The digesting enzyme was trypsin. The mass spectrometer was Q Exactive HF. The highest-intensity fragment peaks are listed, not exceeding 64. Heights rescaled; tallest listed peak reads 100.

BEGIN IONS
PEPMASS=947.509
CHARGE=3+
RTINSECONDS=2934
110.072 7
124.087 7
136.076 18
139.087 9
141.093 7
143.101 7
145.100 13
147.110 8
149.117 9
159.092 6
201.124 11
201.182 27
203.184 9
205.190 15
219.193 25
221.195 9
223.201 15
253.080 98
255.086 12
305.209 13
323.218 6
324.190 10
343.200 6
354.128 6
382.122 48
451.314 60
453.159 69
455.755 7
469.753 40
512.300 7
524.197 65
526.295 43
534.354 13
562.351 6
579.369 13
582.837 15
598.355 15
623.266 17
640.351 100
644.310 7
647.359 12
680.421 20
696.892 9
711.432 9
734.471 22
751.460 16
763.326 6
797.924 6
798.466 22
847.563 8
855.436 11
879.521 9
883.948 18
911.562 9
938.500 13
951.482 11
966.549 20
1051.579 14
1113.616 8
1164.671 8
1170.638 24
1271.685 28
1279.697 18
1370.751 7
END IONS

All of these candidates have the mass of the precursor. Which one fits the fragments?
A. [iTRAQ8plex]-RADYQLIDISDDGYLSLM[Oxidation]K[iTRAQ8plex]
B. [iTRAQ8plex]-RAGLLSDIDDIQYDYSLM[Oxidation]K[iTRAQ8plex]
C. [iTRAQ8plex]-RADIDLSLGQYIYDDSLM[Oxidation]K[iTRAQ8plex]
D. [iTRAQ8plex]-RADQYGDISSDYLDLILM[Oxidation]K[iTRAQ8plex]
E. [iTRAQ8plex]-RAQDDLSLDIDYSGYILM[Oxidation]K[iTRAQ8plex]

A: [iTRAQ8plex]-RADYQLIDISDDGYLSLM[Oxidation]K[iTRAQ8plex]. Ion matches (b and y): 18 for A, 4 for B, 5 for C, 6 for D and 4 for E.

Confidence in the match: very strong, 99%
What each peak is: [(640.351, "b8++"), (451.314, "y1"), (526.295, "b6++"), (469.753, "b5++"), (734.471, "y4-CH4SO"), (798.466, "y4"), (883.948, "b13++"), (136.076, "immonium Y"), (1279.697, "b8"), (598.355, "y2"), (582.837, "b7++"), (1051.579, "b6"), (938.500, "b5"), (534.354, "y2-CH4SO"), (855.436, "b12++"), (324.190, "b3++"), (911.562, "y5"), (696.892, "b9++"), (711.432, "y3"), (1164.671, "b7"), (1113.616, "y7-H2O"), (797.924, "b11++")]